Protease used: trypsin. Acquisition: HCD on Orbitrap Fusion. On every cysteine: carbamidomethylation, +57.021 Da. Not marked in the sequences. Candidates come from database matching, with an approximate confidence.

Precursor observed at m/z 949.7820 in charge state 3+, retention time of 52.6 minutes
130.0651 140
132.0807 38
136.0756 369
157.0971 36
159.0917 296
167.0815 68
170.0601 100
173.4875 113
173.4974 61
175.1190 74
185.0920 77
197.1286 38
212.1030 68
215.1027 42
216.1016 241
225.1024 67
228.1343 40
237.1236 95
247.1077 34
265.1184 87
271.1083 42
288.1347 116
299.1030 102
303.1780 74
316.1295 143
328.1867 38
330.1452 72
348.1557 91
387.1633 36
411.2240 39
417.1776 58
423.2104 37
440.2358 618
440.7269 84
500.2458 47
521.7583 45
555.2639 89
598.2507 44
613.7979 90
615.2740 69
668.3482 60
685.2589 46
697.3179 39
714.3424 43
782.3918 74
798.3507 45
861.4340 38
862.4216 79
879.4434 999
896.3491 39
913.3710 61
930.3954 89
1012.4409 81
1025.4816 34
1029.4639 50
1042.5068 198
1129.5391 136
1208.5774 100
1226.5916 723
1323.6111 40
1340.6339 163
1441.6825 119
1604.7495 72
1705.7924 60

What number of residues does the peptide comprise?
It has 24 residues.

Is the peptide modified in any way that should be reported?
None.

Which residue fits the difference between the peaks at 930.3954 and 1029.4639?
Here the gap is 99.0685, a match for valine (V) with its residue mass of 99.0684.

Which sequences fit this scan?
WETGNNLDVLTYTNPSYPNLDHQR
How sure: firm

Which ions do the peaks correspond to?
  879.4434 y_7
  1226.5916 y_10
  440.2358 y_3
  136.0756 immonium Y
  159.0917 immonium W
  1042.5068 y_8
  1340.6339 y_11
  316.1295 b_2
  1129.5391 y_9
  1441.6825 y_12
  288.1347 a_2
  1208.5774 y_10-H2O
  237.1236 int TY-CO
  348.1557 int PSY
  613.7979 y_10^2
  555.2639 y_4
  930.3954 b_8
  265.1184 int TY
  1012.4409 b_9-NH3
  862.4216 y_7-NH3
  185.0920 int PS
  175.1190 y_1
  303.1780 y_2
  782.3918 y_6
  1604.7495 y_13
  330.1452 int PSY-H2O
  212.1030 int NP
  167.0815 int PS-H2O
  913.3710 b_8-NH3
  668.3482 y_5
  1705.7924 y_14
  417.1776 b_3
  1029.4639 b_9
  685.2589 b_6-NH3
  521.7583 y_8^2
  215.1027 int DV
  1323.6111 y_11-NH3
  228.1343 int NL
  861.4340 y_7-H2O
  328.1867 int LDV
  423.2104 y_3-NH3
  387.1633 int TGNN
  157.0971 int PS-CO
  1025.4816 y_8-NH3
  247.1077 int TY-H2O

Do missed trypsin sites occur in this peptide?
None were missed.

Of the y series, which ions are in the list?
y1, y2, y3, y4, y5, y6, y7, y8, y9, y10, y11, y12, y13 and y14.